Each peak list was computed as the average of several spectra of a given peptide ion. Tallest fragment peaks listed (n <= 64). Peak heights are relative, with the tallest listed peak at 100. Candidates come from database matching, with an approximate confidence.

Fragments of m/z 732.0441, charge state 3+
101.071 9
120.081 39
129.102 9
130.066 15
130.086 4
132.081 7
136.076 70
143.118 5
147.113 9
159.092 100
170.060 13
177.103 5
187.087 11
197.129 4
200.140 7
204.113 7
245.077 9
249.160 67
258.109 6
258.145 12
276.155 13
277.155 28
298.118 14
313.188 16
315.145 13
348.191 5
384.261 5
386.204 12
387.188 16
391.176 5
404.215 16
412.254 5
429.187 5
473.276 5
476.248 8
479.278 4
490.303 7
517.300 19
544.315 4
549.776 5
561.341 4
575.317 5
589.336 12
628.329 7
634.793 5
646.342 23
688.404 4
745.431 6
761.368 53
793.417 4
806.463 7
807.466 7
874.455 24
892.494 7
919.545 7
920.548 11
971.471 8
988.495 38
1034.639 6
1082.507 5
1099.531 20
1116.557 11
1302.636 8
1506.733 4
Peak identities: 101.07 -> Imm-Q | 120.08 -> Imm-F | 129.10 -> y1-H2O | 130.09 -> y1-NH3 | 136.08 -> Imm-Y | 147.11 -> y1 | 159.09 -> Imm-W | 245.08 -> internal DE | 249.16 -> a2 | 258.11 -> internal QE | 258.15 -> y2-H2O | 276.16 -> y2 | 277.16 -> b2 | 313.19 -> internal AGLA | 315.15 -> internal WQ | 348.19 -> b3 | 386.20 -> y3-H2O | 391.18 -> internal GFW | 404.22 -> y3 | 429.19 -> internal WQN | 517.30 -> y4 | 549.78 -> y9-H2O++ | 561.34 -> a6 | 589.34 -> b6 | 628.33 -> y5-H2O | 646.34 -> y5 | 688.40 -> b7 | 745.43 -> b8 | 761.37 -> y6 | 874.46 -> y7 | 892.49 -> b9 | 971.47 -> y8-NH3 | 988.50 -> y8 | 1099.53 -> y9-NH3 | 1116.56 -> y9 | 1302.64 -> y10 | 1506.73 -> y12
Proposed sequence: YLAGLAVGFWQNLDELQEK
Chance of being right: 0.99
Calculated mass: 2193.1106 Da
Bond coverage: 15 of 18

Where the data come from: Species sampled: Escherichia coli. Ion dissociation was performed by HCD.